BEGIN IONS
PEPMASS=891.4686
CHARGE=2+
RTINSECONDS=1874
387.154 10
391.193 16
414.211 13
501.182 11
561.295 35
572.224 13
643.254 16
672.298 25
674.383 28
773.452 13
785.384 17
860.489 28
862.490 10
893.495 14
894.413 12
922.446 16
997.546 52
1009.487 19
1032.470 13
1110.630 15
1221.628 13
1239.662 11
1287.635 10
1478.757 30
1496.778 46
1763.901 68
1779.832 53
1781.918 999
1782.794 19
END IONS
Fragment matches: 391.193 [y3] | 561.295 [y5] | 674.383 [y6] | 773.452 [y7] | 860.489 [y8] | 997.546 [y9] | 1110.630 [y10] | 1239.662 [y11] | 1496.778 [y13] | 414.211 [b3] | 672.298 [b5] | 785.384 [b6] | 922.446 [b7] | 1009.487 [b8] | 1221.628 [b10] | 1478.757 [b13] | 1781.918 [p] | 387.154 [internal-QEE]
Sequence: WVQEELHSVLGLSER [firm]
Modifications: none
Measured neutral mass: 1780.923 Da
Residues the ladder does not order: W1-V2, G11-L12, E14-R15

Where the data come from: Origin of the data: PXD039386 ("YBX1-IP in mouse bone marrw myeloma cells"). The sample was sourced from Mus musculus. Sample conditions: material: bone marrow myeloma cells; treatment: immunoprecipitation with anti-YBX1 antibody; extract: YBX1 immunoprecipitate, in-gel trypsin digest. The protein sample was treated with trypsin for digestion. Fragmentation: CID; instrument: Q Exactive HF.